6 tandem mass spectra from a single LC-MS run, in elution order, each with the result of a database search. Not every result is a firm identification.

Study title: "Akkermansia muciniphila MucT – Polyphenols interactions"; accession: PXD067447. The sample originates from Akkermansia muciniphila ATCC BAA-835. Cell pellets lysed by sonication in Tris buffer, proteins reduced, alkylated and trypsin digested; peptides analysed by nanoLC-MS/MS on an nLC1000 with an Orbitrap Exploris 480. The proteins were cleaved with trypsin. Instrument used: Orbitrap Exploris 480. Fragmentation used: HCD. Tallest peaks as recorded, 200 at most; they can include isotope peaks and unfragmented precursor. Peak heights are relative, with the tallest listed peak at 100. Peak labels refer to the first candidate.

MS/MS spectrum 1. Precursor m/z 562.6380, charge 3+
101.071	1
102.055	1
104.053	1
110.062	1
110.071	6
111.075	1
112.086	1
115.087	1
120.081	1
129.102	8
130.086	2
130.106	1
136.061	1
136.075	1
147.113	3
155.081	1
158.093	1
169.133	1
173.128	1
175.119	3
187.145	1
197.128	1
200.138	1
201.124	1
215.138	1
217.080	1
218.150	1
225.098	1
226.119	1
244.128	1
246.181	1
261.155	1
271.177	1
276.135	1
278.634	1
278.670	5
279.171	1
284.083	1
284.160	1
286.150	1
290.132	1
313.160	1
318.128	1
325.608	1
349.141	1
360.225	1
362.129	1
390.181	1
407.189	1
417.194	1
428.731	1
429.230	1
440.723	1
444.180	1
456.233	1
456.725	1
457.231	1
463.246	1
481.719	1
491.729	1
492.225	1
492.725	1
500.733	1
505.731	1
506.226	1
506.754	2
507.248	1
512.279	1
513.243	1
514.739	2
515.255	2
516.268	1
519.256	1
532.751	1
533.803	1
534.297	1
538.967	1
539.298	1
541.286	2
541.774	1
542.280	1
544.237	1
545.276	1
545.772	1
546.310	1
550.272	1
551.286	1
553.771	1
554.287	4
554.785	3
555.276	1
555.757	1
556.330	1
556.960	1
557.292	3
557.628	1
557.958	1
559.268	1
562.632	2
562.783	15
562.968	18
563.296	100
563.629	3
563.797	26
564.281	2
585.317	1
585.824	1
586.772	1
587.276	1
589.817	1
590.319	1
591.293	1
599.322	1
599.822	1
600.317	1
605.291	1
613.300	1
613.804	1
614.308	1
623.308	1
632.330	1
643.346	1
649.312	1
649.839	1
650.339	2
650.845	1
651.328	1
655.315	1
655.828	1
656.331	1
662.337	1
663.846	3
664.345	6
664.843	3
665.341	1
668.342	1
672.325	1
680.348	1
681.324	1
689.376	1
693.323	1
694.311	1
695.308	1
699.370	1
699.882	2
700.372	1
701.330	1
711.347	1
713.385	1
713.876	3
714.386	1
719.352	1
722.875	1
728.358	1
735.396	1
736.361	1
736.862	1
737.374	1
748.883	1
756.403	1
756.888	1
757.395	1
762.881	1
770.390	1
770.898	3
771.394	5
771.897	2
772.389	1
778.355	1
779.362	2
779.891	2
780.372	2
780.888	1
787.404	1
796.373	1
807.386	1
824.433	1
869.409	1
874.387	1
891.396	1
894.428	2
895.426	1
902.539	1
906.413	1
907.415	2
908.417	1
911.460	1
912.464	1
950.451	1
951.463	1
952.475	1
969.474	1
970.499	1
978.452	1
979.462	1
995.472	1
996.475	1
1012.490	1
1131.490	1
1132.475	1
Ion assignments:
102.055 Imm-E
104.053 Imm-M
112.086 Imm-R-NH3
129.102 y1-H2O
130.086 y1-NH3
130.106 y1-H2O isotope
147.113 y1
244.128 y2-NH3
261.155 y2
313.160 b6-H2O++
360.225 y3
428.731 b8++
429.230 b8++ isotope
533.803 b10++
556.960 precursor-NH3+++
562.632 precursor+++
599.322 b11++
600.317 y10-H2O++
643.346 b6
655.315 b12-NH3++
663.846 b12++
664.345 y12-H2O++
664.843 y12-H2O++ isotope
665.341 y12-H2O++ 2nd isotope
713.385 b13++
756.403 y14-H2O++
756.888 y14-NH3++
757.395 y14-NH3++ isotope
770.390 b14++
Candidate sequences:
#1 RIAAGC[+71.0371]GRPLMEVNK | 0.35
Observed mass: 1684.892 Da

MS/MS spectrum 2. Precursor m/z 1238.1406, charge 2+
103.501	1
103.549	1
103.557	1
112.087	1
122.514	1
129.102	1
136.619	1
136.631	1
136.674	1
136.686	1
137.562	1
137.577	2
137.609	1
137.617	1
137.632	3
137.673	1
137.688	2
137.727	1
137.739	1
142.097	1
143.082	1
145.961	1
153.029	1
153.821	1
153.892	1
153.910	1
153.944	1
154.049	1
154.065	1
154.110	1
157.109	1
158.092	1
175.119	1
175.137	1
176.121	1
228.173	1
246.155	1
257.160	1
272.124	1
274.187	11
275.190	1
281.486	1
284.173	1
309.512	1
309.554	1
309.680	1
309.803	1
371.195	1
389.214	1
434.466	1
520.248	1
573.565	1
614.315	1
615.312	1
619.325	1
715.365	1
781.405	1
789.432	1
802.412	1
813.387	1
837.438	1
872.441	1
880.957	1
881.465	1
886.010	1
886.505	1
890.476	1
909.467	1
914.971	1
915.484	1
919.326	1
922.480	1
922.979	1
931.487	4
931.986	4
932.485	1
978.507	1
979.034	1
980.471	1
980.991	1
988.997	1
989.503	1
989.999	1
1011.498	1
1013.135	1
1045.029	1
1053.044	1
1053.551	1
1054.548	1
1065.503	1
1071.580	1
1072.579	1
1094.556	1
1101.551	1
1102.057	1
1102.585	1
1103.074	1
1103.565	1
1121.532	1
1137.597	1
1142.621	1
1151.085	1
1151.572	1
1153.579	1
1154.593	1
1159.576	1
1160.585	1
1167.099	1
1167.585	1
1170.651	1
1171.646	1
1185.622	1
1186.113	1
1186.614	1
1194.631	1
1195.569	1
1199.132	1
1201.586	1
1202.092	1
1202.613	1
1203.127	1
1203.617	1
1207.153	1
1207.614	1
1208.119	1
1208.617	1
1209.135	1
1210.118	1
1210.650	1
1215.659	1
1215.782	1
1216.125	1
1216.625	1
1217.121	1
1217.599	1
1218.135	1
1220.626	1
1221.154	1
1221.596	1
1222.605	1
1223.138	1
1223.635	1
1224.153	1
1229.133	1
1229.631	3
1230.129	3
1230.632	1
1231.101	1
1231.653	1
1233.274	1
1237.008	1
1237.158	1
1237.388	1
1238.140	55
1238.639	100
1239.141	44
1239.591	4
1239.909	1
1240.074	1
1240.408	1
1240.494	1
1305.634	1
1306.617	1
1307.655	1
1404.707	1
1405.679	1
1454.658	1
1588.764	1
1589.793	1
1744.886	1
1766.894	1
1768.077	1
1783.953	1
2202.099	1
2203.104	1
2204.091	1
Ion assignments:
112.087 Imm-R-NH3
143.082 b2
157.109 y1-H2O
158.092 y1-NH3
175.119 y1
176.121 y1 isotope
228.173 internal-VK
257.160 y2-NH3
272.124 b3
274.187 y2
275.190 y2 isotope
371.195 b4
389.214 y3
520.248 y4
614.315 b6
619.325 y5
715.365 b7
789.432 y7
837.438 y15++
872.441 b17++
880.957 y16++
881.465 y16++ isotope
890.476 y8
915.484 b9
922.480 y17-H2O++
922.979 y17-H2O++ isotope
931.487 y17++
931.986 y17++ isotope
932.485 y17++ 2nd isotope
978.507 b19++
988.997 y18++
989.503 y18++ isotope
989.999 y18++ 2nd isotope
1053.044 y19++
1053.551 y19++ isotope
1054.548 b10-NH3
1071.580 b10
1072.579 b10 isotope
1101.551 b21++
1102.057 b21++ isotope
1102.585 y20++
1121.532 y10
1151.085 b22++
1167.099 y21++
1170.651 b11
1171.646 b11 isotope
1202.613 y22++
1229.133 precursor-H2O++
1229.631 precursor-NH3++
1230.129 precursor-NH3++ isotope
1230.632 precursor-NH3++ 2nd isotope
1238.140 precursor++
1238.639 precursor++ isotope
1239.141 precursor++ 2nd isotope
1305.634 y12
1404.707 y13
2202.099 b21
2203.104 b21 isotope
2204.091 b21 2nd isotope
Candidate sequences:
#1 AAEVKDTSLRVPSGC[+71.0371]TGIVMDVR | 0.65
Observed mass: 2474.267 Da

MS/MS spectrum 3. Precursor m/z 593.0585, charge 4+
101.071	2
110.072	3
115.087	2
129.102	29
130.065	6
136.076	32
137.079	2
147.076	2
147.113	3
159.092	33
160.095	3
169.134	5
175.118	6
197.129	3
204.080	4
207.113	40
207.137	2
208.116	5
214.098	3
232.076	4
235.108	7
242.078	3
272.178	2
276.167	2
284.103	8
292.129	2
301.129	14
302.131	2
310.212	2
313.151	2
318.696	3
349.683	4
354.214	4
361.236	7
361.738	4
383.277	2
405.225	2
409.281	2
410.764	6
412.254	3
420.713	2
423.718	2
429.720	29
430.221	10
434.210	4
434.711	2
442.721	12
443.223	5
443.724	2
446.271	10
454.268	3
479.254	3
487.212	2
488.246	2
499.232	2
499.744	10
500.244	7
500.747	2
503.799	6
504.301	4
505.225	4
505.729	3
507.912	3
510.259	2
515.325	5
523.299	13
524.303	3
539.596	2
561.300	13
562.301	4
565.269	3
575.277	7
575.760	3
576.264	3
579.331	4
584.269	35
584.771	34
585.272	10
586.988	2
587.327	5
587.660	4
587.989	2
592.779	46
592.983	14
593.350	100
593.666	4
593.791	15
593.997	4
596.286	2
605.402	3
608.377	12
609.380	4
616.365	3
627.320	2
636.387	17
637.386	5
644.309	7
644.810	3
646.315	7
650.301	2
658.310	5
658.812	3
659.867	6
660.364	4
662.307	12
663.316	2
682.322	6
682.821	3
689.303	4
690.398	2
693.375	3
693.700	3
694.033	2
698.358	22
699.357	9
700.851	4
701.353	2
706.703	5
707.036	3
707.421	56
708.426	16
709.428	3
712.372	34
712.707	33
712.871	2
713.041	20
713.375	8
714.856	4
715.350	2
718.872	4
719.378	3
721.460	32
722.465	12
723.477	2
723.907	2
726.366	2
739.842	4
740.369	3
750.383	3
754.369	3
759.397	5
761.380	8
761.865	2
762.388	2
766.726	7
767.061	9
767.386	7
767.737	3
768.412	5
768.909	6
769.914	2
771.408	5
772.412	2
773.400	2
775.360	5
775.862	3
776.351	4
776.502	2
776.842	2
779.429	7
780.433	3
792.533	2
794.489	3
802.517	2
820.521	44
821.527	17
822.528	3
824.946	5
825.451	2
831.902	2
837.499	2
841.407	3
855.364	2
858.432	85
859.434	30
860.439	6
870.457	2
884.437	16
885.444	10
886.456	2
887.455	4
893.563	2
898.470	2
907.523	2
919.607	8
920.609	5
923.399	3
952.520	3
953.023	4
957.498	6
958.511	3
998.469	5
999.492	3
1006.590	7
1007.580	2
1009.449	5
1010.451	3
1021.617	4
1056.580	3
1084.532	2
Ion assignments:
101.071 Imm-Q
129.102 y1-H2O
136.076 Imm-Y
137.079 Imm-Y isotope
147.113 y1
159.092 Imm-W
160.095 Imm-W isotope
207.113 a2
208.116 a2 isotope
235.108 b2
292.129 b3
313.151 internal-PSQ
318.696 y5++
354.214 y6++
410.764 y7++
412.254 internal-VKPS
499.232 internal-PSQW
503.799 y8++
504.301 y8++ isotope
523.299 y4
524.303 y4 isotope
636.387 y5
637.386 y5 isotope
659.867 y11++
660.364 y11++ isotope
682.322 b12++
682.821 b12++ isotope
690.398 y6-NH3
693.375 y17+++
707.421 y6
708.426 y6 isotope
709.428 y6 2nd isotope
712.372 y18+++
712.707 y18+++ isotope
713.041 y18+++ 2nd isotope
713.375 y18+++ 3rd isotope
723.907 y12++
766.726 y19+++
767.061 y19+++ isotope
775.360 b13++
775.862 b13++ isotope
820.521 y7
821.527 y7 isotope
822.528 y7 2nd isotope
831.902 b14++
837.499 y14++
858.432 b15-H2O++
923.399 b8
952.520 y16++
953.023 y16++ isotope
1006.590 y8
Candidate sequences:
#1 AYGC[+71.0371]DDKVKPSQWLAIYRGK | 0.85
Bonds covered: 13 of 19
Observed mass: 2368.205 Da
Order taken from the database: K7-V8, P10-Q12, Y17-G19

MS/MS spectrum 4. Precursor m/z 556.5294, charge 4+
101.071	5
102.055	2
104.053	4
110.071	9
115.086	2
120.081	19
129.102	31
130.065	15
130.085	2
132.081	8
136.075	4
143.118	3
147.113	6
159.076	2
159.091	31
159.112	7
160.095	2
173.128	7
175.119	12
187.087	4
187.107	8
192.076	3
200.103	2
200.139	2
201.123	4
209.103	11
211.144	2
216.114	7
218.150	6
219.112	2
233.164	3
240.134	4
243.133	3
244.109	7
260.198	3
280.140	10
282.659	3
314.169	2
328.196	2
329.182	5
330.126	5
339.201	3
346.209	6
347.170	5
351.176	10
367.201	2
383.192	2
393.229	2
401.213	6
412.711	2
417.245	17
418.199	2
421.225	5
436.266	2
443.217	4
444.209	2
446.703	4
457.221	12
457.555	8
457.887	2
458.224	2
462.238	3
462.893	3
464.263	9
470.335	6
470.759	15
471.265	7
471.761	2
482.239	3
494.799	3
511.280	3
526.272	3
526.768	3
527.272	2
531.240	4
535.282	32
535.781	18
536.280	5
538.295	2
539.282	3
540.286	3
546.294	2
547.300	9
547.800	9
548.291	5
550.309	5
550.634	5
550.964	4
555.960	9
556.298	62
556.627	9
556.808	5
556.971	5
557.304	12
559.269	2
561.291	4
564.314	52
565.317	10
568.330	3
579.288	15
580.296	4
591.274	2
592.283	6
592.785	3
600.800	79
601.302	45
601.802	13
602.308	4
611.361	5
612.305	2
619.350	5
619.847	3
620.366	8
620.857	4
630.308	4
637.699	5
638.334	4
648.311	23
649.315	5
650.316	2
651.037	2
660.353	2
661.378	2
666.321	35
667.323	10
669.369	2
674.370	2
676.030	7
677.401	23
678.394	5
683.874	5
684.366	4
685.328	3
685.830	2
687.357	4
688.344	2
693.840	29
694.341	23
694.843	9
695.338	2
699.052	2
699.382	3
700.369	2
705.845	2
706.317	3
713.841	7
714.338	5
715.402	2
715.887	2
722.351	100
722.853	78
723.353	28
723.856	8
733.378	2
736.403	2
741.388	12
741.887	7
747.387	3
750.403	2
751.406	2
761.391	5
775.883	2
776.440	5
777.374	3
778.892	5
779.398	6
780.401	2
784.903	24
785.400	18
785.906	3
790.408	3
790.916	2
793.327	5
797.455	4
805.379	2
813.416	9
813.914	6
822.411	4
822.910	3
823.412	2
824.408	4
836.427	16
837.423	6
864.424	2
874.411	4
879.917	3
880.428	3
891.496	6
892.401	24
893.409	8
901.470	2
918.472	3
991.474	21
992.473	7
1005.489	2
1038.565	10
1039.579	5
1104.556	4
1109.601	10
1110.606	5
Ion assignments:
102.055 Imm-E
104.053 Imm-M
110.071 Imm-H
120.081 Imm-F
159.091 Imm-W
160.095 Imm-W isotope
173.128 internal-SL-CO
175.119 y1
201.123 internal-SL
209.103 b2
216.114 internal-GW-CO
244.109 internal-GW
280.140 b3
351.176 b4
401.213 y3
412.711 y6-NH3++
421.225 y6++
436.266 a5
462.893 y10+++
464.263 b5
470.759 y7++
471.265 y7++ isotope
526.272 y8-H2O++
535.282 y8++
535.781 y8++ isotope
536.280 y8++ 2nd isotope
579.288 b6
580.296 b6 isotope
592.283 y9-NH3++
592.785 y9-NH3++ isotope
600.800 y9++
601.302 y9++ isotope
601.802 y9++ 2nd isotope
602.308 y9++ 3rd isotope
648.311 b7-H2O
649.315 b7-H2O isotope
650.316 b7-H2O 2nd isotope
666.321 b7
667.323 b7 isotope
685.328 y10-NH3++
685.830 y10-NH3++ isotope
687.357 y5-NH3
693.840 y10++
694.341 y10++ isotope
694.843 y10++ 2nd isotope
713.841 y11-NH3++
714.338 y11-NH3++ isotope
722.351 y11++
722.853 y11++ isotope
723.353 y11++ 2nd isotope
723.856 y11++ 3rd isotope
751.406 a8
761.391 b8-H2O
778.892 y12++
779.398 b8
780.401 b8 isotope
822.411 y13++
822.910 y13++ isotope
823.412 y13++ 2nd isotope
824.408 y6-NH3
836.427 b9
837.423 b9 isotope
879.917 y14++
Candidate sequences:
#1 AHAALDSLGWMEVHFRPER with an M+1 precursor | 0.99
Bonds covered: 14 of 18
Observed mass: 2222.088 Da (M+1 peak)
Order taken from the database: A1-H2, H14-R16, P17-E18

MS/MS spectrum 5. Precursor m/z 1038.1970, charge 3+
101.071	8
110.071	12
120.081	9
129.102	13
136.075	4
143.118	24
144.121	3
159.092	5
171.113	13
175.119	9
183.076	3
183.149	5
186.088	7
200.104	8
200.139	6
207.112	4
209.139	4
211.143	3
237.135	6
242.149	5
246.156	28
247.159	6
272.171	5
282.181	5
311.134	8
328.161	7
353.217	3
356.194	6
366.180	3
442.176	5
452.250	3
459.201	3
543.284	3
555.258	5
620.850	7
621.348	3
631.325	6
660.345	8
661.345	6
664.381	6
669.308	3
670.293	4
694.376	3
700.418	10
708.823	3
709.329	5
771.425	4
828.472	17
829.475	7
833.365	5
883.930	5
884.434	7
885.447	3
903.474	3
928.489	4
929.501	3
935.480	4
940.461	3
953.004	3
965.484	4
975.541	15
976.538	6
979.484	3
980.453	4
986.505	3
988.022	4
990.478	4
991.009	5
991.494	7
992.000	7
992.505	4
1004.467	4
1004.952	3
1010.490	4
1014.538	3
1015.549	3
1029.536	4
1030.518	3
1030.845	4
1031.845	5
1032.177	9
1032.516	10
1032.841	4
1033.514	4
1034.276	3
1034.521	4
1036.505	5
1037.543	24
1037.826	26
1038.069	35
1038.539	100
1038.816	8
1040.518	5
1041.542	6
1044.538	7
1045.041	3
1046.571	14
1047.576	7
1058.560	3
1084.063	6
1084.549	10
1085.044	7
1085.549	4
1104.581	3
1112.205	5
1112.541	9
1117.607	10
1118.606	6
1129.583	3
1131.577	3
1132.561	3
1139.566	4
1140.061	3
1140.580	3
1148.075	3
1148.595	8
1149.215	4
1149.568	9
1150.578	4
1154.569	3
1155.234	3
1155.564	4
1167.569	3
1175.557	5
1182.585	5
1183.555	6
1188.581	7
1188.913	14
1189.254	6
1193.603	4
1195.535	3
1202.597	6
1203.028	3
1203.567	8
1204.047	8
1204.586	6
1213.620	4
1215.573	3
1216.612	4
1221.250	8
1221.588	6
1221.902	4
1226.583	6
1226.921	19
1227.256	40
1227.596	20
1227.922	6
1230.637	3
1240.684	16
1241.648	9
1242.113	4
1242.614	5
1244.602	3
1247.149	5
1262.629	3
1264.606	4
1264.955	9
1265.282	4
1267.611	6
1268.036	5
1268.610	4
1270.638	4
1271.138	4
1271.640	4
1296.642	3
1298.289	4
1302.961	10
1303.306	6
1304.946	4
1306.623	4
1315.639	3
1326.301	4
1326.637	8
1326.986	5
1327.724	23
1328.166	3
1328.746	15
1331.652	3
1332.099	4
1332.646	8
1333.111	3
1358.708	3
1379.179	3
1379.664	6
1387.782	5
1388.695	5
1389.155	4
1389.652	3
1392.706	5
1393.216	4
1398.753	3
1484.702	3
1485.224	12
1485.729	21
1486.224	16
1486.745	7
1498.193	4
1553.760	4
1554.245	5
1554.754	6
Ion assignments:
101.071 a1
120.081 Imm-F
136.075 Imm-Y
175.119 y1
183.076 b2-NH3
186.088 internal-GAG
200.104 b2
242.149 internal-GAL
246.156 y2
247.159 y2 isotope
282.181 internal-APL
311.134 b3-NH3
328.161 b3
353.217 internal-APLA
356.194 internal-GALN
442.176 b4-NH3
459.201 b4
555.258 b5-NH3
664.381 y14++
669.308 b6-H2O
670.293 b6-NH3
700.418 y7
828.472 y9
829.475 y9 isotope
833.365 b7-NH3
883.930 b16-H2O++
884.434 b16-H2O++ isotope
975.541 y10
976.538 y10 isotope
1014.538 y21++
1029.536 y11-NH3
1031.845 precursor-H2O+++
1032.177 precursor-H2O+++ isotope
1032.516 precursor-H2O+++ 2nd isotope
1046.571 y11
1047.576 y11 isotope
1117.607 y12
1118.606 y12 isotope
1226.583 b24-NH3++
1270.638 b25++
1271.138 b25++ isotope
1271.640 b25++ 2nd isotope
1327.724 y14
1392.706 y27++
1393.216 y27++ isotope
Candidate sequences:
#1 QAQMLDYFSSAKQQSAPLAAFGAGALNVAR with an M+1 precursor | 0.85
Bonds covered: 13 of 29
Observed mass: 3111.569 Da (M+1 peak)
Order taken from the database: Q1-A2, L5-S9, S10-A16, P17-L18, G22-A23, G24-A25, L26-V28

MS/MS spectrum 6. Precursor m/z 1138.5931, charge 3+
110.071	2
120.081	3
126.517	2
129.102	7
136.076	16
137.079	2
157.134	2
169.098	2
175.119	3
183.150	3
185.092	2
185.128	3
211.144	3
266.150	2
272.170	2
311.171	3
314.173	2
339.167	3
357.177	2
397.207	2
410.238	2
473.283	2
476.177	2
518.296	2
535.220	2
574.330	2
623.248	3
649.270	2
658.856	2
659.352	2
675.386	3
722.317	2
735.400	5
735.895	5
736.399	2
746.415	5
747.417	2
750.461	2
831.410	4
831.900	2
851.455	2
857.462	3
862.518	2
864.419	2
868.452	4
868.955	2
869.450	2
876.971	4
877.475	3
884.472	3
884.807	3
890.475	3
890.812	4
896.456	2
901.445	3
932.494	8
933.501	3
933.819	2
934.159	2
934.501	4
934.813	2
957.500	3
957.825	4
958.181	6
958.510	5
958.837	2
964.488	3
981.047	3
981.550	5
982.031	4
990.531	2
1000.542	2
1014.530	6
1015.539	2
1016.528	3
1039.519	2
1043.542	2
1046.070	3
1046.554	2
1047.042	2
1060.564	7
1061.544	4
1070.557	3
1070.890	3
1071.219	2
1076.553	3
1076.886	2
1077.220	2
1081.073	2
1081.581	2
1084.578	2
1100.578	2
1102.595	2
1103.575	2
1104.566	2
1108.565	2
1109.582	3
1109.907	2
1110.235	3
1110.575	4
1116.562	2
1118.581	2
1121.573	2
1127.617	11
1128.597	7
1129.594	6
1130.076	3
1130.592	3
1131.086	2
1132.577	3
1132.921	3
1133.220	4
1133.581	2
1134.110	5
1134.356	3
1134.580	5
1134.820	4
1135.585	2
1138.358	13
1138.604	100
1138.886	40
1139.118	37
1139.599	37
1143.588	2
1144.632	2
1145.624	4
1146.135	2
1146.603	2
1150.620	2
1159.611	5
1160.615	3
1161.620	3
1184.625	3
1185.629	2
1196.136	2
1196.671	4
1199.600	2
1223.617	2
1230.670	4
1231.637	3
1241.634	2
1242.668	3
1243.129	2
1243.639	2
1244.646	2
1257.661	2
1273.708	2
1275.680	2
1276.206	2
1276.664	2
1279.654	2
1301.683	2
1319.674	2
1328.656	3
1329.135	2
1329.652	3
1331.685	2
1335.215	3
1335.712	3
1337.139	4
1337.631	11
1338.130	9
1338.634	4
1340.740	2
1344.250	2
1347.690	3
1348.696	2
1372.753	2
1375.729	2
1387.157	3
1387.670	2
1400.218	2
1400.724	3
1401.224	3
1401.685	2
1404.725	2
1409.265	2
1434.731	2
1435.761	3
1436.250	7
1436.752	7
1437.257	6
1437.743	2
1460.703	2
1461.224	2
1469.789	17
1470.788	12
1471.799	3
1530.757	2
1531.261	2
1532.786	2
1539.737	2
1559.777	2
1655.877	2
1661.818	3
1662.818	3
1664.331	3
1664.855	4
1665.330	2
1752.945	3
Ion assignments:
136.076 Imm-Y
137.079 Imm-Y isotope
175.119 y1
311.171 internal-PAAA
314.173 internal-EAL
410.238 b4-H2O
473.283 y4
574.330 y5
675.386 y6
735.400 y14++
735.895 y14++ isotope
736.399 y14++ 2nd isotope
746.415 y7
747.417 y7 isotope
831.410 b15++
868.452 y17-NH3++
868.955 y17-NH3++ isotope
869.450 y17-NH3++ 2nd isotope
876.971 y17++
877.475 y17++ isotope
901.445 b8
932.494 y8
933.501 y8 isotope
964.488 b18-NH3++
1014.530 b9
1015.539 b9 isotope
1043.542 y9-NH3
1060.564 y9
1109.582 b10-H2O
1127.617 b10
1132.577 precursor-H2O+++
1132.921 precursor-H2O+++ isotope
1159.611 y10
1160.615 y10 isotope
1161.620 y10 2nd isotope
1184.625 b11
1185.629 b11 isotope
1230.670 y11
1241.634 b24++
1301.683 y12
1347.690 b12
1348.696 b12 isotope
1372.753 y13
1404.725 b13
1469.789 y14
1470.788 y14 isotope
1471.799 y14 2nd isotope
1532.786 b14
1655.877 y16
1661.818 b15
1662.818 b15 isotope
1752.945 y17
Candidate sequences:
#1 KLADVC[+71.0371]EALIGYGQEPSVPAAAVQWATTGIQR | 0.65
Observed mass: 3412.757 Da